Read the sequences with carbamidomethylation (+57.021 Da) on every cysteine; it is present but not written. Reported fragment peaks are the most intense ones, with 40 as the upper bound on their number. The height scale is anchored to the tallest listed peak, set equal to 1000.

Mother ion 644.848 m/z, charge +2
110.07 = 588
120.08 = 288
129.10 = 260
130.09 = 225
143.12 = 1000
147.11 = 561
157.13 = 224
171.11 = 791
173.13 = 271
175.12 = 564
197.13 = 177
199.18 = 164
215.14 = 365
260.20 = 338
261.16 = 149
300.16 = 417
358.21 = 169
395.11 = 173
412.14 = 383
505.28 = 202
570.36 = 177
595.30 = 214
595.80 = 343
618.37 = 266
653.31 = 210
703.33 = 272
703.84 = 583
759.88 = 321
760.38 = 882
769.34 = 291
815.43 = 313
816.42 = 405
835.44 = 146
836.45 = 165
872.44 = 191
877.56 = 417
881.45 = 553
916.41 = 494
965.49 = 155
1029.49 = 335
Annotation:
imm. H: 110.07
imm. F: 120.08
y1-H2O: 129.10
y1-NH3: 130.09
y1: 147.11
y2: 260.20
internal PFL: 358.21
b3-NH3: 395.11
b3: 412.14
internal PFLF: 505.28
internal PFLFL: 618.37
b6: 769.34
y7: 877.56
b7: 916.41
b8: 1029.49
Proposed peptide: CNHPFLFLIK [99%]
Modified residues: only the fixed ones
Share of listed intensity explained: 36%
Bond coverage: 5 of 9
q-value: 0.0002
Measured neutral mass: 1287.681 Da
Order not fixed by the main ion series: C1-H3, P4-L6

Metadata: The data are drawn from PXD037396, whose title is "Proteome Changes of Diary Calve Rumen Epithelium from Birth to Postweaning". The specimen is from Bos taurus. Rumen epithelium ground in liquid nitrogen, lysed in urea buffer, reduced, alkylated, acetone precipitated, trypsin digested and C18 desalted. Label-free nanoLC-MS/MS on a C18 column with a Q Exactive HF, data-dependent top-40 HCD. Conditions of this sample: strain: Holstein; material: rumen epithelium. Enzyme used for proteolysis: trypsin. Instrument: Q Exactive HF, HCD.